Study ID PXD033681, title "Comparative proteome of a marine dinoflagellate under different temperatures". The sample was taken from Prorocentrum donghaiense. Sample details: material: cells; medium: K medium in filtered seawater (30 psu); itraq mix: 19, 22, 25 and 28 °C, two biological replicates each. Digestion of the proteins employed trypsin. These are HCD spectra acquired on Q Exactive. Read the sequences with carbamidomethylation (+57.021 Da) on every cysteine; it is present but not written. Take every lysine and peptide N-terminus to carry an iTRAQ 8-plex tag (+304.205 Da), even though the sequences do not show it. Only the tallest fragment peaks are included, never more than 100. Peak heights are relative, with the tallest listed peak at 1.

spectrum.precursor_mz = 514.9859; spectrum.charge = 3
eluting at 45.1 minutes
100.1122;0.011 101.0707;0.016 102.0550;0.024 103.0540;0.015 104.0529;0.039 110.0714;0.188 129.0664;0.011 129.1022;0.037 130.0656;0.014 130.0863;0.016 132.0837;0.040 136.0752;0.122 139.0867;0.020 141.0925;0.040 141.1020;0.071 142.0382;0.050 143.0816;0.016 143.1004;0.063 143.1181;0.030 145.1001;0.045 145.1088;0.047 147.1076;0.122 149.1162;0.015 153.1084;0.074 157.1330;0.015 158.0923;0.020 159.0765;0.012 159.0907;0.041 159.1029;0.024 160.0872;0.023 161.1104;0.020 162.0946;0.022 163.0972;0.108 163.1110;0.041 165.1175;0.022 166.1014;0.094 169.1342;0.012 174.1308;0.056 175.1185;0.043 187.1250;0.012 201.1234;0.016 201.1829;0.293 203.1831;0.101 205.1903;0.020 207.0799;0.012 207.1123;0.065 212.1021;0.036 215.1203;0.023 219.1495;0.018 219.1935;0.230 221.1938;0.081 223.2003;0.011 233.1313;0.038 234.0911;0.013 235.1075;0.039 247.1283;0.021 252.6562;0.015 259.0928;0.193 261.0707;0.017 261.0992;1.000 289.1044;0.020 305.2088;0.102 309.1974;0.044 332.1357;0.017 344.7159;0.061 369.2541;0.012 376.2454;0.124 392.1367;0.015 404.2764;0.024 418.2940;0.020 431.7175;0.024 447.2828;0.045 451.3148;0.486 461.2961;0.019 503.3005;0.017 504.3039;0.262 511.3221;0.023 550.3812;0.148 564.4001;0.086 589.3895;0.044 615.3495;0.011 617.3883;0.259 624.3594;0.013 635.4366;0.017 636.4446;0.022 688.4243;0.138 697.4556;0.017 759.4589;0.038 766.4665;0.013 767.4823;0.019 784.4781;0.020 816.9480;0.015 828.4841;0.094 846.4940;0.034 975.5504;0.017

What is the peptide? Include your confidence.
AAGLAASFVK
Probability: 99%

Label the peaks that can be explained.
451.31 y1+; 550.38 y2+; 697.46 y3+; 784.48 y4+; 376.25 b1+; 447.28 b2+; 504.30 b3+; 617.39 b4+; 688.42 b5+; 759.46 b6+; 846.49 b7+; 766.47 y4-H2O+; 511.32 y7-H2O++; 828.48 b7-H2O+; 975.55 b8-H2O+; 589.39 a4+; 305.21 intact tag

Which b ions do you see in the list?
b1, b2, b3, b4, b5, b6 and b7.

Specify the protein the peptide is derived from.
Homoserine dehydrogenase (PCOR1329_LOCUS59739, A0ABN9VRR8, Prorocentrum cordatum), residues 324 to 333.

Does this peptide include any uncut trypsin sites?
The peptide contains none.